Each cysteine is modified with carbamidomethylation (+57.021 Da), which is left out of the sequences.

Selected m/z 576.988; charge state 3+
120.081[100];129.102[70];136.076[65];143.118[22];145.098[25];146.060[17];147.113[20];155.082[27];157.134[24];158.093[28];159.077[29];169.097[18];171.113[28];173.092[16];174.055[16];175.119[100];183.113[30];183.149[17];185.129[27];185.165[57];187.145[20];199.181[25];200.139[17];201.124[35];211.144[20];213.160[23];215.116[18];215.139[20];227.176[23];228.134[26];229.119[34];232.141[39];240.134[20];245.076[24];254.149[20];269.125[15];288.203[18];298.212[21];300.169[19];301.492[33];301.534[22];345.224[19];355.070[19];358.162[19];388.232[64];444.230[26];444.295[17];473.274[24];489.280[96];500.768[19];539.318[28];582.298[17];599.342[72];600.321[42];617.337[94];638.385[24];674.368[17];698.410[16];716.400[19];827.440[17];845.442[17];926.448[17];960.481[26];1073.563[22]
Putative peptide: ATGTLLVLDEVQTGVGR
Conf.: near certain
Elemental formula: C74H129N21O26
Calculated monoisotopic mass: 1727.9418 Da
Bonds covered: 10 of 16
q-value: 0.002
Precursor neutral mass: 1727.942 Da
Order not fixed by the main ion series: A1-T2, G3-V7, G14-V15
Interpreted peaks: a2 145.098 | b2-18 155.082 | y1-17 158.093 | b2 173.092 | y1 175.119 | y2-17 215.116 | y2 232.141 | y6-18(2+) 300.169 | int(LDE) 358.162 | y4 388.232 | y5 489.280 | b6-18 539.318 | y6 617.337 | b7-18 638.385 | y7 716.400 | y8-18 827.440 | y8 845.442 | y9 960.481 | y10 1073.563

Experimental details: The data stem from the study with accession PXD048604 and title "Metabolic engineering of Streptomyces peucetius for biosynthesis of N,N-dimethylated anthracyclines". The material is from Streptomyces peucetius subsp. caesius. For digestion, trypsin was used. Fragmentation was carried out by HCD, with Q Exactive HF as the instrument.